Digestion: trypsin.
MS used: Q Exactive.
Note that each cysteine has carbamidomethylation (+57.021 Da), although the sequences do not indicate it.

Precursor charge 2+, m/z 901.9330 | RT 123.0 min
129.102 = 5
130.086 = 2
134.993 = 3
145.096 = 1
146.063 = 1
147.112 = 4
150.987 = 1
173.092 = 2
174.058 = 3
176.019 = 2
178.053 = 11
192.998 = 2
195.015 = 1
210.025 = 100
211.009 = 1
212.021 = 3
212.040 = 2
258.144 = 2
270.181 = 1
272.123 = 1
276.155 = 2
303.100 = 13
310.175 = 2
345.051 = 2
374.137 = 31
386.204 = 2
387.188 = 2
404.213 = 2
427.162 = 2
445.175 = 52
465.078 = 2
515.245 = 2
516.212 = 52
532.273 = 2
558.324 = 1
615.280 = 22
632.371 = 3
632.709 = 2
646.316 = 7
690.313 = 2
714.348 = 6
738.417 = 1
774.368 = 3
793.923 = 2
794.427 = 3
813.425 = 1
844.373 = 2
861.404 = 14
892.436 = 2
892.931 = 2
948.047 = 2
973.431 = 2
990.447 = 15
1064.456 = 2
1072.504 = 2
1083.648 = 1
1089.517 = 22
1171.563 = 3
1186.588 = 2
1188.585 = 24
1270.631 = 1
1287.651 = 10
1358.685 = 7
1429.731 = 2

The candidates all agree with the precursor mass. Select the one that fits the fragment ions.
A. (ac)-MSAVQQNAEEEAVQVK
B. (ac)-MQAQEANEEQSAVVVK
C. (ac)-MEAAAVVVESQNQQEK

The answer is C, (ac)-MEAAAVVVESQNQQEK. Looking at matched b and y ions, we get 2 for A, 2 for B and 20 for C.

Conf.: confident, 99%
Fragment ions: y1-18 at 129.102; y1-17 at 130.086; a1 at 146.063; y1 at 147.112; b1 at 174.058; y2-18 at 258.144; internal-AVV at 270.181; internal-EAA at 272.123; y2 at 276.155; b2 at 303.100; b3 at 374.137; y3-18 at 386.204; y3-17 at 387.188; y3 at 404.213; b4-18 at 427.162; b4 at 445.175; y4-17 at 515.245; b5 at 516.212; y4 at 532.273; b6 at 615.280; y5 at 646.316; b7 at 714.348; y6 at 774.368; y7-17 at 844.373; y7 at 861.404; parent-18^2+ at 892.931; y8 at 990.447; y9 at 1089.517; y10-17 at 1171.563; y10 at 1188.585; y11-17 at 1270.631; y11 at 1287.651; y12 at 1358.685; y13 at 1429.731